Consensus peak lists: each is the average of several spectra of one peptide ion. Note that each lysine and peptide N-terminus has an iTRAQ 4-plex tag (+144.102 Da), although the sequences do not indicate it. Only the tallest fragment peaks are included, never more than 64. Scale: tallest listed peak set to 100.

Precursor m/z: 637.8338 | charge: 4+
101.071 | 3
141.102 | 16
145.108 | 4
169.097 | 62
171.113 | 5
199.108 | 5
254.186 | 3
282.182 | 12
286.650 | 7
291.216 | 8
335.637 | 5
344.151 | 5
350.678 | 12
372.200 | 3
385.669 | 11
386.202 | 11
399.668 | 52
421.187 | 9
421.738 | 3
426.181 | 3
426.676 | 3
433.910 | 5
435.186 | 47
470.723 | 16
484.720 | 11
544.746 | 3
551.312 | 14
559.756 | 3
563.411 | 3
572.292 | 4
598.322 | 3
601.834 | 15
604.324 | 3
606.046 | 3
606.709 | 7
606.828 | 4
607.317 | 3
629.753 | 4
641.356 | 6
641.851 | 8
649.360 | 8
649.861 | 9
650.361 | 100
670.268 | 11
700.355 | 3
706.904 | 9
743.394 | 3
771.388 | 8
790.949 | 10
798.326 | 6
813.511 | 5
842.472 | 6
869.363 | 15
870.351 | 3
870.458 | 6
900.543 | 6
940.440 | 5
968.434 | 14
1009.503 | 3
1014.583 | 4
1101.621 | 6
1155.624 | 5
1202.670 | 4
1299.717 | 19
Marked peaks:
mz,ion
291.216,y1 +K
563.411,y2 +K
813.511,y4 +YS
900.543,y5 +S
1014.583,y6 +N
1101.621,y7 +S
551.312,y7++
1202.670,y8 +T
601.834,y8++
1299.717,y9 +P
650.361,y9++
433.910,y9+++
706.904,y10++ +I
790.949,y12++ +PA
670.268,b4
335.637,b4++
798.326,b5 +Q
399.668,b5++
869.363,b6 +A
435.186,b6++
968.434,b7 +V
484.720,b7++
641.356,y9-H2O++
641.851,y9-NH3++
572.292,b4-H3PO4
286.650,b4-H3PO4++
700.355,b5-H3PO4
350.678,b5-H3PO4++
771.388,b6-H3PO4
426.181,b6-H2O++
426.676,b6-NH3++
870.458,b7-H3PO4
559.756,b9-H2O++
940.440,a7
141.102,internal PA-CO
169.097,internal PA
171.113,internal AV
199.108,internal PT
282.182,internal PAI
101.071,immonium Q
145.108,whole tag
Sequences that fit: {"RS[Phospho]SDQAVPAIPTSNSYSKK": "medium", "RSS[Phospho]DQAVPAIPTSNSYSKK": "very low"}
The fragments leave the site open.
Source protein: Serine/threonine-protein kinase MARK2 (Mark2, Q05512)
Protein positions: 407-425

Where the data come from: organism=Mus musculus. For these spectra the fragmentation method was HCD.